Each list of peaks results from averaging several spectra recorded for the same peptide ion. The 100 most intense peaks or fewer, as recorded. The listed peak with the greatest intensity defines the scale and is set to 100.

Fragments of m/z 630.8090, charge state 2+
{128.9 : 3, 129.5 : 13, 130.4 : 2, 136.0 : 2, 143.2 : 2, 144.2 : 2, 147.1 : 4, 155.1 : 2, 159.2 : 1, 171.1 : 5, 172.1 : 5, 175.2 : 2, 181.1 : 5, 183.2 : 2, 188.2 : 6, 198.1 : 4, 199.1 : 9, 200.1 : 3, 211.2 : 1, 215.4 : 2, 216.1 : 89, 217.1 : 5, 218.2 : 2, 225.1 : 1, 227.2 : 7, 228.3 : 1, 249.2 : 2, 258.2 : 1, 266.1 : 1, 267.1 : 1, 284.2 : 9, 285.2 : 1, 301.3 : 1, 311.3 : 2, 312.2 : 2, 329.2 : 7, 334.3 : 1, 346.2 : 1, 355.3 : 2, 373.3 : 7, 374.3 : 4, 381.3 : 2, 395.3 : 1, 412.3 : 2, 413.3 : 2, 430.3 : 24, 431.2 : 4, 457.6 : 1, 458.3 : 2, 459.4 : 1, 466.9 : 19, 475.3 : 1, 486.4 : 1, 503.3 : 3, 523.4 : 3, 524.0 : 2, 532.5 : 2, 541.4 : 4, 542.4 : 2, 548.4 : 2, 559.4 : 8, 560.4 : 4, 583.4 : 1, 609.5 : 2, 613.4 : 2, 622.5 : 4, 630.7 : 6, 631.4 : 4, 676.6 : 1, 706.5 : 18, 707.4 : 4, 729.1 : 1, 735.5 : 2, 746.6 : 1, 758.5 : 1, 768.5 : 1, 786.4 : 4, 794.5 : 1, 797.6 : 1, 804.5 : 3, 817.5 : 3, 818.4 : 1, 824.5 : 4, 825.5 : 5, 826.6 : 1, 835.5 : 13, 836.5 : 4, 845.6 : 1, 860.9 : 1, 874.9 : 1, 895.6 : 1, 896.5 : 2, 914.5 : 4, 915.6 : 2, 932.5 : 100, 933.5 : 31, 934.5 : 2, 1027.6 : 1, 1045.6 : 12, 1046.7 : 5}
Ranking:
1. TNLPEFEGPEK, 99%
Mods: none
Chemical formula: C56H85N13O20
Calculated mass: 1259.6034 Da
Backbone bonds with an ion: 8 of 10
Stretches of unproven order: T1-N2, P9-E10
Ion assignments:
y1 147.1
y3 373.3
y4 430.3
y5 559.4
y6 706.5
y7 835.5
y8 932.5
y8^2 466.9
y9 1045.6
y9^2 523.4
b2 216.1
b3 329.2
y4-NH3 413.3
y5-H2O 541.4
y7-H2O 817.5
y8-H2O 914.5
b2-H2O 198.1
b2-NH3 199.1
b3-NH3 312.2
a2 188.2
y4 13C 431.2
y5 13C 560.4
y6 13C 707.4
y7 13C 836.5
y8-H2O 13C 915.6
y8 13C 933.5
y9 13C 1046.7

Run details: Origin (species): Zea mays. Acquired with HCD fragmentation. Expect fragment mass errors of up to 0.5 m/z.